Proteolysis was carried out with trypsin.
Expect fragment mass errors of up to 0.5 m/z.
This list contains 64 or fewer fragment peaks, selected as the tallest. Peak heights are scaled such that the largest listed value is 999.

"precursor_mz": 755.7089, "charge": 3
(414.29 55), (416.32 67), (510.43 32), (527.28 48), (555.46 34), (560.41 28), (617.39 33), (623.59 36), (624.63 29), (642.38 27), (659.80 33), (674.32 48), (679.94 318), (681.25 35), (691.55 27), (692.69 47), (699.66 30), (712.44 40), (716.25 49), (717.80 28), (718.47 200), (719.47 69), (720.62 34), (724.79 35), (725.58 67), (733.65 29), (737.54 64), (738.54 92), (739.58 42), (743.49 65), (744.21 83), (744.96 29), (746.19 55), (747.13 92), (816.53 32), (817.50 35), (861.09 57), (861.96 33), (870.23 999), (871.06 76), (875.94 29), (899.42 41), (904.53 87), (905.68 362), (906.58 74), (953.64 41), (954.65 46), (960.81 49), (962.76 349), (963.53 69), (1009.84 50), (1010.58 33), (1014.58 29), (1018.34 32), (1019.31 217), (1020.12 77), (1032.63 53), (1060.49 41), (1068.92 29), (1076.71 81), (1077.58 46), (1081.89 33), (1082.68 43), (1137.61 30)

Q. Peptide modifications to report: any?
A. No modification to report.

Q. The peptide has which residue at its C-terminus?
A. K, that is, lysine.

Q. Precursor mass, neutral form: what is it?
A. Subtract 1.00728 from the m/z and multiply the result by 3: 2264.105 Da.

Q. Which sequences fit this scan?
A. IDLNAPEEHTLQSVTFEHGK (very high)

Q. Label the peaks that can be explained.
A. b5 = 527.28 | y18³⁺ = 679.94 | y6 = 718.47 | y6 isotope = 719.47 | y7 = 817.50 | y15²⁺ = 870.23 | y8 = 904.53 | y16²⁺ = 905.68 | y17²⁺ = 962.76 | y18²⁺ = 1019.31 | y9 = 1032.63 | y19²⁺ = 1076.71